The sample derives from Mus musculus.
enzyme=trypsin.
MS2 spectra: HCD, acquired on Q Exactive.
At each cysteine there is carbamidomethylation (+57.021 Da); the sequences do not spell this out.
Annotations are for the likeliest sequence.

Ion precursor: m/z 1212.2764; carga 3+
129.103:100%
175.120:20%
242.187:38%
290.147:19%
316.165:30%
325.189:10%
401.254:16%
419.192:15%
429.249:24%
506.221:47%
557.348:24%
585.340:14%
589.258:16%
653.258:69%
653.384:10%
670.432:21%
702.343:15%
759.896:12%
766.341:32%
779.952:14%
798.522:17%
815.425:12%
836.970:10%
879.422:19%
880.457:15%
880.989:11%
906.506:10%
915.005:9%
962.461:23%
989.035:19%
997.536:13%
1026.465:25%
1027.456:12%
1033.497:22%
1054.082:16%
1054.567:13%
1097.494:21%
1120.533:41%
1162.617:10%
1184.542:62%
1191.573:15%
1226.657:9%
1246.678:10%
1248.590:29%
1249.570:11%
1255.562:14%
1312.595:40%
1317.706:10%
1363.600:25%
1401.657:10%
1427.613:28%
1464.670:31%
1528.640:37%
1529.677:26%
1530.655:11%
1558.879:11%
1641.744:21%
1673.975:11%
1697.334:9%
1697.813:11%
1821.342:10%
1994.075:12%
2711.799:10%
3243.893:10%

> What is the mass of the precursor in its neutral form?
That works out to 3633.807 Da: (m/z − 1.00728) × 3.

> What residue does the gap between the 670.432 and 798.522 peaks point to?
A residue mass of 128.095, that of lysine (K), matches the observed gap of 128.090.

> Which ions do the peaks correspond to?
y1 175.120
y2 290.147
y3 419.192
y4 506.221
y5 653.258
y6 766.341
y7 879.422
y8 1026.465
y9 1097.494
y10 1184.542
y11 1255.562
y12 1312.595
y13 1427.613
y14 1528.640
y15 1641.744
y32 2+ 1697.334
b2 242.187
b5 557.348
b6 670.432
b7 798.522
b15 1558.879
b15 2+ 779.952
b16 2+ 836.970
b19 1994.075
b19 2+ 997.536
b20 2+ 1054.082
y5-CH4SO 589.258
y6-CH4SO 702.343
y7-CH4SO 815.425
y8-CH4SO 962.461
y9-CH4SO 1033.497
y10-CH4SO 1120.533
y11-CH4SO 1191.573
y12-CH4SO 1248.590
y14-CH4SO 1464.670
b18-H2O 2+ 915.005
b19-NH3 2+ 989.035
internal PAF 316.165
internal PAFI 429.249

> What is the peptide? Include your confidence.
LKPAFIKPYGTVTAANSSFLTDGASAM(ox)LIM(ox)SEDR, firm